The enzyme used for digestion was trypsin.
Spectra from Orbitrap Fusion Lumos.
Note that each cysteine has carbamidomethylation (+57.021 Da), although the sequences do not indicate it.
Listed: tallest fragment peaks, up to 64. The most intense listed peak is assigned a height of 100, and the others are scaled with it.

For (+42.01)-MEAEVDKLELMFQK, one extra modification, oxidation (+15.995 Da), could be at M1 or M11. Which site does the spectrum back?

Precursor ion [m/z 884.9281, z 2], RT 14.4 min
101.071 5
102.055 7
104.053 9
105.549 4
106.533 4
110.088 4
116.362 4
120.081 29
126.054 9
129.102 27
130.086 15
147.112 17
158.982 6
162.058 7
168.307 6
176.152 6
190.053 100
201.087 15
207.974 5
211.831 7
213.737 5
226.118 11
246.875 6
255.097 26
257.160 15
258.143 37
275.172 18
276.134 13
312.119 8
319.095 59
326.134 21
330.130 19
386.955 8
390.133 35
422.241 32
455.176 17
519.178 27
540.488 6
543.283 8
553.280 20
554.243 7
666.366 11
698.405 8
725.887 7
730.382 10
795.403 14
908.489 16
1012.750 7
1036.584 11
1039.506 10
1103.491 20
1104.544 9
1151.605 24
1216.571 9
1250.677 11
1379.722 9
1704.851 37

For b1 at 190.053, b2 at 319.095 and b3 at 390.133, M1 gives a match and placement on M11 gives none. The peptide is (+42.01)-M(+15.99)EAEVDKLELMFQK; the site is M1.

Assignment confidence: near certain, 99%
Fragment annotation:
101.071  imm Q
102.055  imm E
104.053  imm M
120.081  imm F
129.102  y1-H2O
130.086  y1-NH3
147.112  y1
162.058  a1
190.053  b1
201.087  int EA
255.097  b2-CH4SO
257.160  y2-H2O
258.143  y2-NH3
275.172  y2
276.134  int FQ
312.119  int EAE-H2O
319.095  b2
326.134  b3-CH4SO
330.130  int EAE
390.133  b3
422.241  y3
455.176  b4-CH4SO
519.178  b4
553.280  y4
554.243  b5-CH4SO
666.366  y5
725.887  y12^2
795.403  y6
908.489  y7
1036.584  y8
1103.491  b9
1151.605  y9
1216.571  b10
1250.677  y10
1379.722  y11